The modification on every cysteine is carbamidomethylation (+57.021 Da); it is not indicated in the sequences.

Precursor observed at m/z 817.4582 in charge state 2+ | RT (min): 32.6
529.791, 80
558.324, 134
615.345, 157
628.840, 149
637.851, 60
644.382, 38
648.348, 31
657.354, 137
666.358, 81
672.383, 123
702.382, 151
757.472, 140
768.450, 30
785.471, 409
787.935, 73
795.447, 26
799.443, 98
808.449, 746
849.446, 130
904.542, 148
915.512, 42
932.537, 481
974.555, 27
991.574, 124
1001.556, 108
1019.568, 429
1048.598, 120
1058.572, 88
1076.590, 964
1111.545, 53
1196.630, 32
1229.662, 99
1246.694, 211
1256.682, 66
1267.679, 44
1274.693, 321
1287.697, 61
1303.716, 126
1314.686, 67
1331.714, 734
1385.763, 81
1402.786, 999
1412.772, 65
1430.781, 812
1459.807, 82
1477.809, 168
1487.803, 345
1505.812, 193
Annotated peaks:
mz,ion
558.324,y6
615.345,y7 +G
702.382,y8 +S
849.446,y9 +F
1196.630,y12 +SFI
1267.679,y13 +A
1477.809,y15 +PI
672.383,b6
785.471,b7 +I
932.537,b8 +F
1019.568,b9 +S
1076.590,b10 +G
1274.693,b12 +PT
637.851,b12++
1331.714,b13 +G
666.358,b13++
1430.781,b14 +V
1487.803,b15 +G
1459.807,y15-H2O
768.450,b7-NH3
915.512,b8-NH3
1001.556,b9-H2O
1058.572,b10-H2O
529.791,b10-H2O++
1256.682,b12-H2O
628.840,b12-H2O++
1314.686,b13-NH3
657.354,b13-H2O++
1412.772,b14-H2O
757.472,a7
904.542,a8
991.574,a9
1048.598,a10
1246.694,a12
1303.716,a13
1402.786,a14
808.449,parent-H2O++
First choice: RPIASFIFSGPTGVGK - confident
Mods: none
Molecular formula: C76H120N20O20
Mass error: +1.9 ppm
Explained intensity: 92%
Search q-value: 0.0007
Measured neutral mass: 1632.902 Da
Peptide ends: one end was not made by the enzyme
Stretches of unproven order: P2-I3, S5-F6, P11-T12

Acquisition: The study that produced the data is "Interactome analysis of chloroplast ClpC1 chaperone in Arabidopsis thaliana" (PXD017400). The sample under study is from Arabidopsis thaliana. Recorded for this sample: material: rosette leaf, StrepTactin affinity eluate. Proteolysis: trypsin. Run on Q Exactive.